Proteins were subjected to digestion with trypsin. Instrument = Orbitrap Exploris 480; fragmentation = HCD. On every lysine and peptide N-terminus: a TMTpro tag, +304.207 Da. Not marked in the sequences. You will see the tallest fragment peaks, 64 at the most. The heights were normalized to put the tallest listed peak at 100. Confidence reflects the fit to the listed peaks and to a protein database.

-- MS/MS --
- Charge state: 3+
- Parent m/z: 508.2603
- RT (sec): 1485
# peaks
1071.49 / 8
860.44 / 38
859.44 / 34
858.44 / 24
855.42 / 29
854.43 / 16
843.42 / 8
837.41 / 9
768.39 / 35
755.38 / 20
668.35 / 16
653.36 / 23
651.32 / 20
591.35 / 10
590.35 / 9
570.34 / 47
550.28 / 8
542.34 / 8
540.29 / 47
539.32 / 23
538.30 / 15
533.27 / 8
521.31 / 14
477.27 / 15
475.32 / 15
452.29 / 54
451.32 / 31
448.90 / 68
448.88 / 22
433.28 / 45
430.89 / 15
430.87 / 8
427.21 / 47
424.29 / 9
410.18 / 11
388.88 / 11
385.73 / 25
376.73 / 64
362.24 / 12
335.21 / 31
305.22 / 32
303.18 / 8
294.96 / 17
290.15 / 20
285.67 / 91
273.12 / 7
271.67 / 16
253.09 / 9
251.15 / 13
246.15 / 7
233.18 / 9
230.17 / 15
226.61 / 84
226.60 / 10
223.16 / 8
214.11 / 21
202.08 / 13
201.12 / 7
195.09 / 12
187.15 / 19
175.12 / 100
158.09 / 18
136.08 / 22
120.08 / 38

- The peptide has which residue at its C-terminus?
  R, arginine.

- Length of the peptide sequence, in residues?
  It contains 10 residues.

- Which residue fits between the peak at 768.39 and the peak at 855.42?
  Gap: 87.03 | Match: serine (S) | Residue mass: 87.03

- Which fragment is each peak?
  175.12: y1 +R, 290.15: y2 +D, 427.21: y3 +H, 214.11: y3 2+, 540.29: y4 +L, 668.35: y5 +Q, 755.38: y6 +S, 1071.49: y9 +SND, 452.29: b1 +F, 539.32: b2 +S, 653.36: b3 +N, 768.39: b4 +D, 855.42: b5 +S, 158.09: y1-NH3, 273.12: y2-NH3, 410.18: y3-NH3, 651.32: y5-NH3, 521.31: b2-H2O, 837.41: b5-H2O, 424.29: a1, 120.08: immonium F, 305.22: tag ion

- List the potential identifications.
  FSNDSQLHDR
Confidence: almost certain, 99%

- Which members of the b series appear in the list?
  b1, b2, b3, b4 and b5.

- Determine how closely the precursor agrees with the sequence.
  Against the calculated m/z of 508.2572, the error is +6.2 ppm.

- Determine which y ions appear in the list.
  y1, y2, y3, y4, y5, y6 and y9.